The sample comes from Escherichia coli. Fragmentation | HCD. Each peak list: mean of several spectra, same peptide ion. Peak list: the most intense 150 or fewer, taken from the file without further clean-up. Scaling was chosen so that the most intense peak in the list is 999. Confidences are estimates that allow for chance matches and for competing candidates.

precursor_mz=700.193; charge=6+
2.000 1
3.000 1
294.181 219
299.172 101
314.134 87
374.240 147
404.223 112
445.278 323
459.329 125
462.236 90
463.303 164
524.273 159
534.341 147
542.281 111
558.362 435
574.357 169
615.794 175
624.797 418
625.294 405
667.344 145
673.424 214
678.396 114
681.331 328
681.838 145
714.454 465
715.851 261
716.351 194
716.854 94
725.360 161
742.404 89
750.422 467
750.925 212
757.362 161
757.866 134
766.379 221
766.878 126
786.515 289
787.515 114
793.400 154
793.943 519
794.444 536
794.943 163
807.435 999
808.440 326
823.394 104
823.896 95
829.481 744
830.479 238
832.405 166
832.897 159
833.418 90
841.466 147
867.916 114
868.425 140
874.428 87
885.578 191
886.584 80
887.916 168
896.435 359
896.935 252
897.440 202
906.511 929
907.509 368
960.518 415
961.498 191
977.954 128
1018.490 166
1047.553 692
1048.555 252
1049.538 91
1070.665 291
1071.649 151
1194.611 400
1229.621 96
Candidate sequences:
#1 ISEETHHALTELSTN(deam)AGYPITETLSGSGDLGQVLVDAIKK - strong
Monoisotopic mass: 4195.1172 Da
Intensity explained: 38%
Bond coverage: 13 of 39
Protein match: Universal stress protein A (uspA, P0AED0)
Location: 62-101
Taxon: Escherichia coli
Fragment ions: 459.329 is y4; 574.357 is y5; 673.424 is y6; 786.515 is y7; 885.578 is y8; 1070.665 is y10; 678.396 is y13++; 750.422 is y15++; 793.943 is y16++; 1018.490 is b9; 624.797 is b11++; 681.331 is b12++; 868.425 is b16++; 841.466 is y17-H2O++; 615.794 is b11-H2O++; 715.851 is b13-H2O++; 766.379 is b14-H2O++; 887.916 is b17-H2O++; 299.172 is int(LGQ); 542.281 is int(PITET); 625.294 is b11++ M+1; 681.838 is b12++ M+1; 716.351 is b13-H2O++ M+1; 716.854 is b13-H2O++ M+2; 750.925 is y15++ M+1; 766.878 is b14-H2O++ M+1; 787.515 is y7 M+1; 794.444 is y16++ M+1; 794.943 is y16++ M+2; 886.584 is y8 M+1